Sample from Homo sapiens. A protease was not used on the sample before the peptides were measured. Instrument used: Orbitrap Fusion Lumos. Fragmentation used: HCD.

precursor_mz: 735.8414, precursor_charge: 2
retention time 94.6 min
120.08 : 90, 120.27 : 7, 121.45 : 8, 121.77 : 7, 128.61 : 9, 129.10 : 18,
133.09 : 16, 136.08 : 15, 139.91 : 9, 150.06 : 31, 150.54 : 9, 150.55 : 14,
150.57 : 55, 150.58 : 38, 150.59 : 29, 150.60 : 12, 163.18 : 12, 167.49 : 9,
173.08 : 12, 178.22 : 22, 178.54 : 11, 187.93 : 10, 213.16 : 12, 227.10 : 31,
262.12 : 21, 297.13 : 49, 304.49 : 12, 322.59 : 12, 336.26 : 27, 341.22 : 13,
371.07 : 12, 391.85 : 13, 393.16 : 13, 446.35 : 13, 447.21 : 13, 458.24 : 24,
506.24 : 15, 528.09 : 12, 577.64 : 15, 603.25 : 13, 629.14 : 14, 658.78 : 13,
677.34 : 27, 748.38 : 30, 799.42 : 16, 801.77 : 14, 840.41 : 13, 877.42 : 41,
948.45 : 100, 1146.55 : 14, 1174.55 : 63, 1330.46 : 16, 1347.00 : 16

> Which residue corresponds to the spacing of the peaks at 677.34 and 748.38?
That is a gap of 71.04, so it matches alanine (A) (residue mass 71.04).

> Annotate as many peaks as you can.
| m/z | ion |
|---|---|
| 150.06 | y_1 |
| 297.13 | y_2 |
| 677.34 | b_6 |
| 748.38 | b_7 |
| 877.42 | b_8 |
| 948.45 | b_9 |
| 1174.55 | b_11 |
| 120.08 | immonium F |

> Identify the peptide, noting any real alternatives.
1. [Gln->pyro-Glu]-QFAPIHAEAPEFM (99%)